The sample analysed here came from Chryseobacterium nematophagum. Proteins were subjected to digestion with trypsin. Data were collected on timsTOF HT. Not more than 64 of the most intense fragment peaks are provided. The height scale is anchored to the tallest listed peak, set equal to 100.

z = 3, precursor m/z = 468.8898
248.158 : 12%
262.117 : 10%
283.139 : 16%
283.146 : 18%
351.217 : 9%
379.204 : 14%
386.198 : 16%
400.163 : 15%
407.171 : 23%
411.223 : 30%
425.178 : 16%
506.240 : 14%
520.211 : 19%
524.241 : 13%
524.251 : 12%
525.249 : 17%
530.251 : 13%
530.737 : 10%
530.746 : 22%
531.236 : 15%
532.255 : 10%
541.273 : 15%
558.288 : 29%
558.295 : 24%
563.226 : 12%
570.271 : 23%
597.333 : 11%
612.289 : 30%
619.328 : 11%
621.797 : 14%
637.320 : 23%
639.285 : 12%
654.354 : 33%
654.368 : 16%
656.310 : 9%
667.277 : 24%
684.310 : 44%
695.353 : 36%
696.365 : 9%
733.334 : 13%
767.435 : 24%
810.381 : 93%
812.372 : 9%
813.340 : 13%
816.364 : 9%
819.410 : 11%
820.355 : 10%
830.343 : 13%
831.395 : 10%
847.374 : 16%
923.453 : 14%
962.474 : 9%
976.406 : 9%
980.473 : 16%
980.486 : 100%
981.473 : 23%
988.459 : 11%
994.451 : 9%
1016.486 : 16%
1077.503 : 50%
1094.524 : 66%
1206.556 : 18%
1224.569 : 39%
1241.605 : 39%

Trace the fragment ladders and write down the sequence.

The neutral mass calculated from the precursor m/z 468.8898 and charge 3+ is 1403.648 Da.

y-ion series, C-terminus onward, starting at 19.018 (water plus a proton):
y2 248.158: +229.140 = maybe K + T; order not shown
y3 411.223: +163.065 = Y
y4 558.295: +147.072 = F
y5 695.353: +137.058 = H
y6 810.381: +115.028 = D
y7 923.453: +113.072 = L/I
y8 980.486: +57.033 = G
y9 1094.524: +114.038 = N
y10 1241.605: +147.081 = F
The gap from the last y ion to the whole peptide (MH+) is 163.05, which corresponds to Y

b-ion ladder, read starting at the N-terminus, from a single proton (1.007):
b(n) 425.178: +424.171 = an unassigned stretch
b(n) 847.374: +422.196 = an unassigned stretch
b(n) 994.451: +147.077 = F
From the end of the b ladder to the whole peptide (MH+, less water): 392.19 = an unassigned stretch

Partial sequence: YFNGLDHFY(229.140 Da). L is written for L/I.

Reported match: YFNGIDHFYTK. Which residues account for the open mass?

- TK: calculated 229.143, observed 229.140
Whole peptide: calculated 1403.651 Da, measured 1403.648.

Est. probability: 0.99
Peak assignments: 248.16 y2, 411.22 y3, 558.30 y4, 695.35 y5, 810.38 y6, 923.45 y7, 980.49 y8, 1094.52 y9, 1241.61 y10, 425.18 b3, 847.37 b7, 994.45 b8, 541.27 y4-NH3, 962.47 y8-H2O, 1077.50 y9-NH3, 1224.57 y10-NH3, 612.29 y10-H2O(2+), 407.17 b3-H2O, 830.34 b7-NH3, 283.15 a2, 262.12 FN internal, 400.16 DHF internal, 563.23 DHFY internal